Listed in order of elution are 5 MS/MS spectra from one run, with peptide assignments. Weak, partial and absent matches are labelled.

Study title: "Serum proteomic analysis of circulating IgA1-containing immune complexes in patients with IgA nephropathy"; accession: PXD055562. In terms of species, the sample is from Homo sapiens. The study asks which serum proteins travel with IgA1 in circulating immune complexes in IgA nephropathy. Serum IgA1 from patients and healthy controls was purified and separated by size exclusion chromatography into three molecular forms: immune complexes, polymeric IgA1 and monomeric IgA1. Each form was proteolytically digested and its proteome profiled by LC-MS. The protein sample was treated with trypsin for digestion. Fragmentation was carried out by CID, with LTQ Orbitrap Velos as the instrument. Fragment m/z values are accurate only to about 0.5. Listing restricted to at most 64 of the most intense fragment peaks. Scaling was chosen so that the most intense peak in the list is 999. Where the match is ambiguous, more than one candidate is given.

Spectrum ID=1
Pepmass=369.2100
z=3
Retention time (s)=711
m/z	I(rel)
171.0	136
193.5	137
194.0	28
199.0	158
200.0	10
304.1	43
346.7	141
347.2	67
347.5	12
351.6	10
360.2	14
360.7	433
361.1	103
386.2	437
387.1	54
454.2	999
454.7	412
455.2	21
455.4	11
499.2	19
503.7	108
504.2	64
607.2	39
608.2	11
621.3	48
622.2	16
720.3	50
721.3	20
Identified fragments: y3 +PNR 386.2, y3^2+ 193.5, y4 +L 499.2, y8^2+ 454.2, y9^2+ +V 503.7, b2 +VV 199.0, b6 607.2, b6^2+ 304.1, b7 +L 720.3, b7^2+ 360.7, a2 171.0, y3 13C 387.1, b6 13C 608.2, b7 13C 721.3
First choice: VVAHEALPNR (prob. 80%); or anything else (prob. 20%)
Measured neutral mass: 1104.608 Da

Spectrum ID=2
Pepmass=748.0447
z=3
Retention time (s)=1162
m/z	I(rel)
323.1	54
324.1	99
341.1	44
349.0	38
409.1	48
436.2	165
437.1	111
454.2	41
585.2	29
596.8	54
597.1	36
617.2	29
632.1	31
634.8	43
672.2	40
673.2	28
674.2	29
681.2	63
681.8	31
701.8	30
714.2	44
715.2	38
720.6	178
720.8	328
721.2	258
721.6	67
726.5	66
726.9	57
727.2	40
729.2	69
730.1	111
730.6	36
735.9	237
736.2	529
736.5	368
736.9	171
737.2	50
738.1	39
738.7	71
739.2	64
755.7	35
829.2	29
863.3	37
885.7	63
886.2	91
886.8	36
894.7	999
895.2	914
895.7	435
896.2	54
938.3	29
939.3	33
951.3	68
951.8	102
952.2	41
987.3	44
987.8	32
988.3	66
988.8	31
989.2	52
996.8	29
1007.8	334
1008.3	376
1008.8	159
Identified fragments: y5 585.2, y6 +E 714.2, y16^2+ 894.7, y17^2+ +L 951.8, y18^2+ +L 1008.3, b3 +QVL 341.1, b4 +L 454.2, y13-18^2+ 730.1, b3-17 324.1, b4-18 436.2, y16-18^2+ or y16-17^2+ 886.2
First choice: QVLLPSKDVM[Oxidation]QGTDEHVVCK (prob. 99%)
Monoisotopic mass: 2241.1133 Da
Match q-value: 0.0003
Source protein: Immunoglobulin heavy constant mu (IGHM, P01871)
Location: 70-89
Measured neutral mass: 2241.112 Da
Stretches of unproven order: Q1-V2, P5-D14, H16-K20

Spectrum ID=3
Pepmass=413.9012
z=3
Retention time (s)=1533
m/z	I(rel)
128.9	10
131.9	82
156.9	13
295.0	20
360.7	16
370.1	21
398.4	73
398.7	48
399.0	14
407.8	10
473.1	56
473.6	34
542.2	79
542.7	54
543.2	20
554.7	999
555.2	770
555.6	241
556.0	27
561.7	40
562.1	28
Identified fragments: y1 +L 131.9, y9^2+ 542.2, b9^2+ 473.1, b10^2+ +Y 554.7
First choice: GVALHRPDVYL (prob. 55%); or anything else (prob. 45%)
Measured neutral mass: 1238.682 Da

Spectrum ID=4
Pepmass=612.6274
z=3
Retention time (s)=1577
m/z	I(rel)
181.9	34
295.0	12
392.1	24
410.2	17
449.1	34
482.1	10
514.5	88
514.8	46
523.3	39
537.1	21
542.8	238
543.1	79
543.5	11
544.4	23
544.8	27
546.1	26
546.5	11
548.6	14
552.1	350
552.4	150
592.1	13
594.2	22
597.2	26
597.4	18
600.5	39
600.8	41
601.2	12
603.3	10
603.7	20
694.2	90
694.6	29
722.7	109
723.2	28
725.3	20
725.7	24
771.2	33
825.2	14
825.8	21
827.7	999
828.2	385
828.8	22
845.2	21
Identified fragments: y1 +Y 181.9, y3 +PI 392.1, y4 +G 449.1, b13^2+ 694.2, b14^2+ +G 722.7, b15^2+ +P 771.2, b15^3+ 514.5, b16^2+ +I 827.7, b16^3+ 552.1
First choice: KPDVSHGEM[Oxidation]VSGFGPIY (prob. 80%); or anything else (prob. 20%)
Measured neutral mass: 1834.860 Da

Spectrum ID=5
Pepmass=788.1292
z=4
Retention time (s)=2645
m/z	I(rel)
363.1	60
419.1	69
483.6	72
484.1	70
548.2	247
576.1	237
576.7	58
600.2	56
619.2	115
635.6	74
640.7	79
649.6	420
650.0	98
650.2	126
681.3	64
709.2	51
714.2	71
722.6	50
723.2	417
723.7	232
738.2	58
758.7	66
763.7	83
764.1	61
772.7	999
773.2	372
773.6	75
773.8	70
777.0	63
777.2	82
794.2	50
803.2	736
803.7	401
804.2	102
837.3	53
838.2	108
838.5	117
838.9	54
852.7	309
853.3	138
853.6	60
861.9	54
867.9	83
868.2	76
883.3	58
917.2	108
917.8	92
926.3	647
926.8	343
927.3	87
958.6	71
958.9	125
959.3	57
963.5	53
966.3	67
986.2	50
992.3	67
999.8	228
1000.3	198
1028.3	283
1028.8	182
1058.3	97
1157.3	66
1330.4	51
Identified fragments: y8 837.3, y16^2+ 852.7, y22^3+ 803.7, b21^2+ 1157.3, y12^2+ or b12^2+ 650.2, b17-18^2+ or y17-18^2+ 917.2, y17^2+ or b17^2+ 926.3, b18^2+ or y18^2+ 999.8
First choice: MSARTHGLLGQFFHPIGFEVSDIHPGSDP (prob. 30%); or anything else (prob. 70%)
Measured neutral mass: 3148.488 Da